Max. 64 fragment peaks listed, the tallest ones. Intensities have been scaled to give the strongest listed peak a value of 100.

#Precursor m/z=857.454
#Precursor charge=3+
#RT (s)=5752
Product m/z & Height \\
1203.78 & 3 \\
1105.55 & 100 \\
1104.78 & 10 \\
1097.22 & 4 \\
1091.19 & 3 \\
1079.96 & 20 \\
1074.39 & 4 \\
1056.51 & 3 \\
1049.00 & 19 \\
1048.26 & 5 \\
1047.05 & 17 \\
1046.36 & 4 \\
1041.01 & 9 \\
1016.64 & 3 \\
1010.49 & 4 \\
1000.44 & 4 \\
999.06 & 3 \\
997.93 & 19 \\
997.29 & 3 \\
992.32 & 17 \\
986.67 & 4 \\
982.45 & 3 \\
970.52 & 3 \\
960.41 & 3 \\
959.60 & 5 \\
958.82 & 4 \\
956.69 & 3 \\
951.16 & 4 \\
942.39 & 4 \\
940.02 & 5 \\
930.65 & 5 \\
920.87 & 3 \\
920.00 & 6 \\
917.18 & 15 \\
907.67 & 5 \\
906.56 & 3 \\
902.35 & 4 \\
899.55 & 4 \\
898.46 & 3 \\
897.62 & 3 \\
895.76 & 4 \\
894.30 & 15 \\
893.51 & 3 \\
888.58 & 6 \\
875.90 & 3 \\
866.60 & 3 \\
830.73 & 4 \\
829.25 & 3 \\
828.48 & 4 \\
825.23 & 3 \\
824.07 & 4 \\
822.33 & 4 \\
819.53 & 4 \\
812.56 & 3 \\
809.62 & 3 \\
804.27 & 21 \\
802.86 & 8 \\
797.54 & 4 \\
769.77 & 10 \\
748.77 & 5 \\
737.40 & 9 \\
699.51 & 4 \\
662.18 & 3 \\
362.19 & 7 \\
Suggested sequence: DMMLKHNVKHVFGYPGGAILPVF
How sure: 0.90
Modified residues: none | Matched intensity: 35% | Bonds covered: 4 of 22 | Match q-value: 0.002 | Taxon: Schizosaccharomyces pombe | Order taken from the database: D1-L4, K5-A18, P21-F23
Matched peaks: 362.19 is y3, 737.40 is y14^2 or b20^3, 769.77 is b13^2 or b21^3, 992.32 is b18^2, 1041.01 is y19^2, 1049.00 is b19^2, 1105.55 is b20^2

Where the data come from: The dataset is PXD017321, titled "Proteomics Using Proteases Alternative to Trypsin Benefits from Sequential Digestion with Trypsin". Sample: Schizosaccharomyces pombe OY26. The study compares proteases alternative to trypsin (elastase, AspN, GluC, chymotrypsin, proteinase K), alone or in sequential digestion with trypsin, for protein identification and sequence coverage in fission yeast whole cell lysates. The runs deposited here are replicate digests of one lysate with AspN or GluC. Experimental condition: strain: oy26; material: whole cell lysate; extract: in-gel digest with AspN. enzyme=Asp-N. Acquisition details: instrument LTQ Orbitrap Elite, fragmentation CID. Fragment tolerance: 0.5 m/z.